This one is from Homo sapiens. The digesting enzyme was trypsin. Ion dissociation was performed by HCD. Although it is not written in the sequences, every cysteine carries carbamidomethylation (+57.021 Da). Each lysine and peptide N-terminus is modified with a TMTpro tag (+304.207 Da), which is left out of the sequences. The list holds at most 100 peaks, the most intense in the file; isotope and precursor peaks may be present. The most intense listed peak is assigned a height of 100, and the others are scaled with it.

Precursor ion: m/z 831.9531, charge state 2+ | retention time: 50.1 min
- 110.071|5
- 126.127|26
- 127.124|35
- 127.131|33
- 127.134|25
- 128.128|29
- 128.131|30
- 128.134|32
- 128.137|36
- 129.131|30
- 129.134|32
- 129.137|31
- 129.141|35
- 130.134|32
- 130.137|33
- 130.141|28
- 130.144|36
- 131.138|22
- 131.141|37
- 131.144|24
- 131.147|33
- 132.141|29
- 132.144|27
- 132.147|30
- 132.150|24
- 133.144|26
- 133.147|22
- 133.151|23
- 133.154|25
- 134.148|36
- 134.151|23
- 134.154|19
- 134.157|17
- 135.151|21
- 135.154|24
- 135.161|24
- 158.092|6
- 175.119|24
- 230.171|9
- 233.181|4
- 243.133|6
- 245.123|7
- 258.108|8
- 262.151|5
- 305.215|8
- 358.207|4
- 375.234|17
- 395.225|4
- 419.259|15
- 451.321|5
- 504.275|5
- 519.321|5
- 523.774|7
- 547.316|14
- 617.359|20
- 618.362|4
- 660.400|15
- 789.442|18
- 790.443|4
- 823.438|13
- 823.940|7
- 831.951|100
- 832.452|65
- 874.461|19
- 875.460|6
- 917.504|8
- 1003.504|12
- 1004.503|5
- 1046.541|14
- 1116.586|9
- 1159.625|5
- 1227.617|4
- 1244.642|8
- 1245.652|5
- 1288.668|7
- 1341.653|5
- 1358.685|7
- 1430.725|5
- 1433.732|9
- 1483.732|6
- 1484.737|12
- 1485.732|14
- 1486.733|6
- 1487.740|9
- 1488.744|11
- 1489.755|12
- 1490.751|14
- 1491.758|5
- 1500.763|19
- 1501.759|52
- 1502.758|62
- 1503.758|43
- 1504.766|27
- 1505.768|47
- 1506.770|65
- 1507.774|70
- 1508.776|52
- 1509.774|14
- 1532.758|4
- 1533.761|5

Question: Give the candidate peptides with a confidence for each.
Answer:
#1 NQLEQELELSR (99%)

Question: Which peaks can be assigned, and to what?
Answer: 175.119 [y1 +R], 262.151 [y2 +S], 375.234 [y3 +L], 504.275 [y4 +E], 617.359 [y5 +L], 874.461 [y7 +QE], 1003.504 [y8 +E], 1116.586 [y9 +L], 1244.642 [y10 +Q], 419.259 [b1 +N], 547.316 [b2 +Q], 660.400 [b3 +L], 789.442 [b4 +E], 917.504 [b5 +Q], 1046.541 [b6 +E], 1159.625 [b7 +L], 1288.668 [b8 +E], 158.092 [y1-NH3], 245.123 [y2-NH3], 358.207 [y3-NH3], 1227.617 [y10-NH3], 519.321 [a2], 823.438 [parent-NH3^2], 831.951 [parent^2], 305.215 [tag ion], 126.127 [reporter ion], 127.124 [reporter ion], 127.131 [reporter ion], 127.134 [reporter ion], 128.128 [reporter ion], 128.131 [reporter ion], 128.134 [reporter ion], 128.137 [reporter ion], 129.131 [reporter ion], 129.134 [reporter ion], 129.137 [reporter ion], 129.141 [reporter ion], 130.134 [reporter ion], 130.137 [reporter ion], 130.141 [reporter ion], 130.144 [reporter ion], 131.138 [reporter ion], 131.141 [reporter ion], 131.144 [reporter ion], 131.147 [reporter ion], 132.141 [reporter ion], 132.144 [reporter ion], 132.147 [reporter ion], 132.150 [reporter ion], 133.144 [reporter ion], 133.147 [reporter ion], 133.151 [reporter ion], 133.154 [reporter ion], 134.148 [reporter ion], 134.151 [reporter ion], 134.154 [reporter ion], 134.157 [reporter ion], 135.151 [reporter ion], 135.154 [reporter ion], 135.161 [reporter ion], 618.362 [y5 M+1], 790.443 [b4 M+1], 823.940 [parent-NH3^2 M+1], 832.452 [parent^2 M+1], 875.460 [y7 M+1], 1004.503 [y8 M+1], 1245.652 [y10 M+1]

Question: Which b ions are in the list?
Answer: b1, b2, b3, b4, b5, b6, b7 and b8.